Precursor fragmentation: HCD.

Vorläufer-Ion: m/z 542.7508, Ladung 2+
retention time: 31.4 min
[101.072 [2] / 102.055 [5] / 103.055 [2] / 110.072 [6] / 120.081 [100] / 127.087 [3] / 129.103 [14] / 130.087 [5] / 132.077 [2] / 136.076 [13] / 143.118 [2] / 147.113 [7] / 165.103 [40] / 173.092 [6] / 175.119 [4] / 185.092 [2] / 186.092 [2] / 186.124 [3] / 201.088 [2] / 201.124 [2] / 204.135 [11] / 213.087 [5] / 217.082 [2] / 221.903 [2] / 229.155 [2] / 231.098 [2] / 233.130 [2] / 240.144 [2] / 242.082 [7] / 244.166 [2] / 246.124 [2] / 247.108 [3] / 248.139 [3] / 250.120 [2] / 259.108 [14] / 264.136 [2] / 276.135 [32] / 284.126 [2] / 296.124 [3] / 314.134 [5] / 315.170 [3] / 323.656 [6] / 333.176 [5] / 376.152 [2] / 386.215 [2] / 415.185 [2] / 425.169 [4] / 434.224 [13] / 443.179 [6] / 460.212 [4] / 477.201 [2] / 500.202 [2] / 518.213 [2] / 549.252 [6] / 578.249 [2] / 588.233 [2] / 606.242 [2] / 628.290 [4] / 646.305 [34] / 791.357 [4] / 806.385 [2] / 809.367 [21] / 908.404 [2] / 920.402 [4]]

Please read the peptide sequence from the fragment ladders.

The precursor sits at m/z 542.7508 with charge 2+, so the neutral mass is 1083.487 Da.

y series, C-terminal end first, starting from the mass of water plus a proton (19.018):
y1 147.113: +128.095 = K
y2 204.135: +57.022 = G
y3 333.176: +129.041 = E
y4 434.224: +101.048 = T
y5 549.252: +115.028 = D
y6 646.305: +97.053 = P
y7 809.367: +163.062 = Y
Between the last y ion and the whole peptide (MH+): 275.13 = tentatively F + Q, or K + M(+15.99), order unknown

From these steps alone: {275.13}YPDTEGK.

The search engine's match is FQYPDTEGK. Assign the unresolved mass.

The gap of 275.13 is FQ, calculated 275.127.
Its calculated mass is 1083.487 Da, and the precursor gives 1083.487.

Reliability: high
Interpreted peaks: {"y1": 147.113, "y2": 204.135, "y3": 333.176, "y4": 434.224, "y5": 549.252, "y6": 646.305, "y6++": 323.656, "y7": 809.367, "b2": 276.135, "y1-H2O": 129.103, "y1-NH3": 130.087, "y2-H2O": 186.124, "y3-H2O": 315.170, "y6-H2O": 628.290, "y7-H2O": 791.357, "y8-NH3": 920.402, "y8-H2O++": 460.212, "b2-NH3": 259.108, "a2": 248.139, "internal PD-CO": 185.092, "internal PD": 213.087, "internal DT": 217.082, "internal TE": 231.098, "internal PDT-H2O": 296.124, "internal PDT": 314.134, "internal YPD": 376.152, "internal PDTE": 443.179, "internal YPDT": 477.201, "internal PDTEG": 500.202, "Q immonium": 101.072, "E immonium": 102.055, "F immonium": 120.081, "Y immonium": 136.076}